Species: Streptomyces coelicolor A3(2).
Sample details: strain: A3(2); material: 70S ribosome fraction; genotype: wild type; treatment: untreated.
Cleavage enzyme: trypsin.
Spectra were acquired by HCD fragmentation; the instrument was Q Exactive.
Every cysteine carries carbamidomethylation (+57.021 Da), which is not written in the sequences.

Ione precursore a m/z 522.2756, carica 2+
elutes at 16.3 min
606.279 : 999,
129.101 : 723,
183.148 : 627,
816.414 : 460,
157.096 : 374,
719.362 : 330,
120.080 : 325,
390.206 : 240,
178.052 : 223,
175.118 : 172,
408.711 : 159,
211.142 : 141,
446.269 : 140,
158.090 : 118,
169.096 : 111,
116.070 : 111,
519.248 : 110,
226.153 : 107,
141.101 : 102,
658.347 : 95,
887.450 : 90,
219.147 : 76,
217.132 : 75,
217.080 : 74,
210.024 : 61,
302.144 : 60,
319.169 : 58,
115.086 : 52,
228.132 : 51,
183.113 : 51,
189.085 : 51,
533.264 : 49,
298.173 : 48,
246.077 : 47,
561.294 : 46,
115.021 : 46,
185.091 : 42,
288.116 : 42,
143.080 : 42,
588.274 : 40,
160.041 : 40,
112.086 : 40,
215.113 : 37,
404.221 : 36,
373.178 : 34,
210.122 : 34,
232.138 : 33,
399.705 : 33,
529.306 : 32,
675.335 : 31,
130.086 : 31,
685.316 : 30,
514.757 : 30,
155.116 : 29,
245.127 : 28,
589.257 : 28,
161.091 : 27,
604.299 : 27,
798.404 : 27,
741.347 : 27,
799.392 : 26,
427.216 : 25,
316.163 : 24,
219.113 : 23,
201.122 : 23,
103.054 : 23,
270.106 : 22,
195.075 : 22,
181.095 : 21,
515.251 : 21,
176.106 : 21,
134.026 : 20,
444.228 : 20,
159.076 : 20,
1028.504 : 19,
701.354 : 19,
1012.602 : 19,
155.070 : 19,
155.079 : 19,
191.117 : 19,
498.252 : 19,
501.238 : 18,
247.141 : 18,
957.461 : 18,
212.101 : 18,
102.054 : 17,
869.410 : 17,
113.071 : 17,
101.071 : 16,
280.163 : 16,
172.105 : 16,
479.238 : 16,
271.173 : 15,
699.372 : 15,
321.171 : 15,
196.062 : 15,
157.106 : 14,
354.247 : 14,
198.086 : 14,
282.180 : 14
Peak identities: 175.118 -> y1 +R, 232.138 -> y2 +G, 319.169 -> y3 +S, 390.206 -> y4 +A, 519.248 -> y5 +E, 606.279 -> y6 +S, 719.362 -> y7 +I, 816.414 -> y8 +P, 408.711 -> y8^2, 887.450 -> y9 +A, 444.228 -> y9^2, 157.096 -> b2 +GV, 228.132 -> b3 +A, 157.106 -> y1-18, 158.090 -> y1-17, 215.113 -> y2-17, 302.144 -> y3-17, 373.178 -> y4-17, 501.238 -> y5-18, 588.274 -> y6-18, 589.257 -> y6-17, 701.354 -> y7-18, 798.404 -> y8-18, 799.392 -> y8-17, 399.705 -> y8-18^2, 210.122 -> b3-18, 129.101 -> a2, 141.101 -> internal AP-28, 159.076 -> internal AS, 169.096 -> internal AP, 183.113 -> internal IS-18, 183.148 -> internal PI-28, 189.085 -> internal SE-28, 201.122 -> internal IS, 211.142 -> internal PI, 217.080 -> internal SE, 270.106 -> internal SEA-18, 280.163 -> internal PIS-18, 282.180 -> internal API, 288.116 -> internal SEA, 298.173 -> internal PIS, 427.216 -> internal PISE, 498.252 -> internal PISEA, 102.054 -> imm(E), 112.086 -> imm(R-17)
Call: GVAPISEASGR (0.99)
Modifications: none
Molecular formula: C43H74N14O16
Monoisotopic mass: 1042.5407 Da
Mass error: -3.9 ppm
Matched intensity: 71%
Cleavages seen: 9 of 10
Protein: DNA-directed RNA polymerase subunit beta' (rpoC, Q8CJT1)
Protein positions: 1037-1047
Precursor neutral mass: 1042.537 Da
Residues the ladder does not order: G1-V2